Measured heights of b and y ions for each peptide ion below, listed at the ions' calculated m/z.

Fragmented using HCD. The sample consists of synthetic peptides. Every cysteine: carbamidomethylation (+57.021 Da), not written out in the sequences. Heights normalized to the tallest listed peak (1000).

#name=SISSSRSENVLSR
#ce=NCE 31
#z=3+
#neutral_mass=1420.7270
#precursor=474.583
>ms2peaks
131.579;1 y2++
175.119;25 y1
201.123;49 b2
262.151;11 y2
288.155;3 b3
375.235;19 y3
474.303;8 y4
480.765;3 y8++
524.281;22 y9++
567.797;61 y10++
588.346;18 y5
611.313;1000 y11++
667.855;10 y12++
717.389;8 y6
804.421;22 y7
834.395;1 b8
948.438;4 b9
1047.506;10 b10

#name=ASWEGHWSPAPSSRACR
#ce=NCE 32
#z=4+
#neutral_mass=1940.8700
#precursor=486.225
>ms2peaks
159.076;193 b2
175.119;70 y1
246.122;144 y6+++
278.473;18 y7+++
334.503;66 y9+++
417.206;307 y7++
452.725;80 y8++
471.226;276 y12+++
490.234;240 y13+++
501.251;831 y9++
533.248;261 y14+++
544.767;922 y10++
589.927;283 b16+++
595.274;377 y15+++
624.285;463 y16+++
637.807;1000 y11++
706.336;136 y12++
734.847;303 y13++
736.352;114 y6
799.368;188 y14++

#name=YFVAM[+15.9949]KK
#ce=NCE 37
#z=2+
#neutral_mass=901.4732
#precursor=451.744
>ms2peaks
147.113;1000 y1
275.208;256 y2
311.139;158 b2
422.243;100 y3
493.280;292 y4
592.349;331 y5
739.417;144 y6